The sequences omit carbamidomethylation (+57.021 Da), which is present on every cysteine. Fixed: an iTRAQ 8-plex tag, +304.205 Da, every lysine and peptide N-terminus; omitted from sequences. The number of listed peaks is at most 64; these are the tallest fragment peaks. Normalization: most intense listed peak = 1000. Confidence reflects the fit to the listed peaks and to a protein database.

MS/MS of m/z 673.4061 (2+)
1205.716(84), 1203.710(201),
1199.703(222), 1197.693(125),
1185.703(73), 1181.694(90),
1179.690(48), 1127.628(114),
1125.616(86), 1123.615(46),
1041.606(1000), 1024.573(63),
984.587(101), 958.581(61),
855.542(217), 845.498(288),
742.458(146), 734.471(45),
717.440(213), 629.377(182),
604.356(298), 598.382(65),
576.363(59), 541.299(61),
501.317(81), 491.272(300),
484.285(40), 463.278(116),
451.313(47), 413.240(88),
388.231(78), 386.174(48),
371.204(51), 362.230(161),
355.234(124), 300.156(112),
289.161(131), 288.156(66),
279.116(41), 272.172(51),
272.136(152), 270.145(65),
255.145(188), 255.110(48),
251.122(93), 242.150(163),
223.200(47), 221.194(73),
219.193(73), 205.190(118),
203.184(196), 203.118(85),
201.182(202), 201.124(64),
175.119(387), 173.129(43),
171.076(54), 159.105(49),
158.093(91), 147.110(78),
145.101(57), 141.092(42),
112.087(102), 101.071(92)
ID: GEILQIVNR (0.99)
Modifications: only the fixed ones; Molecular formula: C52[13C]7H104N17[15N]O17; Mass error: -4.1 ppm; Matched intensity: 43%; Bonds covered: 8 of 8; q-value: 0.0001; Measured neutral mass: 1344.798 Da; Residues whose order the peaks leave open: none
Ions assigned: 175.119 (y(1)); 289.161 (y(2)); 388.231 (y(3)); 501.317 (y(4)); 629.377 (y(5)); 742.458 (y(6)); 855.542 (y(7)); 984.587 (y(8)); 362.230 (b(1)); 491.272 (b(2)); 604.356 (b(3)); 717.440 (b(4)); 845.498 (b(5)); 958.581 (b(6)); 158.093 (y(1)-NH3); 272.136 (y(2)-NH3); 371.204 (y(3)-NH3); 484.285 (y(4)-NH3); 463.278 (a(2)); 576.363 (a(3)); 355.234 (int(ILQ)); 101.071 (Q immonium); 112.087 (R-NH3 immonium)

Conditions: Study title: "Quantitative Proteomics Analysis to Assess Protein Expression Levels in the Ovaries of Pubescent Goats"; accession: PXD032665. Sample organism: Capra hircus. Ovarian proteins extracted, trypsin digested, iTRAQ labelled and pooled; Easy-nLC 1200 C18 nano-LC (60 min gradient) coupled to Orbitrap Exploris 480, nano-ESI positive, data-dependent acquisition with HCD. The proteins had been digested by trypsin.